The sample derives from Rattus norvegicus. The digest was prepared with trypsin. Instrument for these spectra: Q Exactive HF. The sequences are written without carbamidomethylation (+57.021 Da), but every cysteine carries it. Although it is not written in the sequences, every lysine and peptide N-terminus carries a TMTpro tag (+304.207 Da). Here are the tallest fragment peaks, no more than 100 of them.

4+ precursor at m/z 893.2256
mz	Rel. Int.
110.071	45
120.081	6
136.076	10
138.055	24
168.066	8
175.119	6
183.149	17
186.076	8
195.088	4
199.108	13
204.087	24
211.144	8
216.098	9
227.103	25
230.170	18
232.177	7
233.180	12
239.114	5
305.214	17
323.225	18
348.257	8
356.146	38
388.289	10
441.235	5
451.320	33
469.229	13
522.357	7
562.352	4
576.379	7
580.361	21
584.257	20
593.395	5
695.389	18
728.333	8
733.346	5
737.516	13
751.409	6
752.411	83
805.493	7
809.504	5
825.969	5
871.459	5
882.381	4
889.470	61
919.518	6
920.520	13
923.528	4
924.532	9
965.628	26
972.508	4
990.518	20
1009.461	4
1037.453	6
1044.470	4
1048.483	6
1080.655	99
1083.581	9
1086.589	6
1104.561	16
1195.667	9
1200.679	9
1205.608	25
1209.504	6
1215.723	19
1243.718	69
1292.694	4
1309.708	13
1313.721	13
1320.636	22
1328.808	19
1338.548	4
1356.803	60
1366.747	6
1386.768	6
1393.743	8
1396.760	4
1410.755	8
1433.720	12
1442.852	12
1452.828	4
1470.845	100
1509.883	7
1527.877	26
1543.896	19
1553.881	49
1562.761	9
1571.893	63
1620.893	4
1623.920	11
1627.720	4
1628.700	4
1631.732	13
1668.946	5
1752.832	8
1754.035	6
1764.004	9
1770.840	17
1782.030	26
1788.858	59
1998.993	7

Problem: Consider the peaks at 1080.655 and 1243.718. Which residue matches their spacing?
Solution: For a gap of 163.063, the match is tyrosine (Y), with residue mass 163.063.

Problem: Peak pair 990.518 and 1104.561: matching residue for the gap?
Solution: They sit 114.043 apart, and that matches asparagine (N) (residue mass 114.043).

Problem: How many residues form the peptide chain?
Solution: 23 residues long.

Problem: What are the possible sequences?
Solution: KLDDYLNTPLPEEIDTNTHGDEK (firm, 99%)

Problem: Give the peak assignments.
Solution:
110.071	imm. H
136.076	imm. Y
183.149	internal-PL-CO
195.088	internal-HG
199.108	internal-TP
211.144	internal-PL
216.098	internal-NT
227.103	internal-PE
239.114	internal-TH
305.214	intact tag
356.146	internal-PEE
451.320	y1
469.229	internal-LPEE
562.352	y2-H2O
580.361	y2
584.257	internal-PEEID
695.389	y3
737.516	b1
752.411	y4
825.969	b9-H2O²⁺
871.459	y5-H2O
889.470	y5
965.628	b3
972.508	y6-H2O
990.518	y6
1080.655	b4
1104.561	y7
1205.608	y8
1215.723	a5
1243.718	b5
1320.636	y9
1328.808	a6
1356.803	b6
1433.720	y10
1442.852	a7
1452.828	b7-H2O
1470.845	b7
1543.896	a8
1553.881	b8-H2O
1562.761	y11
1571.893	b8
1668.946	b9
1754.035	a10
1770.840	y13-H2O
1782.030	b10
1788.858	y13
1998.993	y15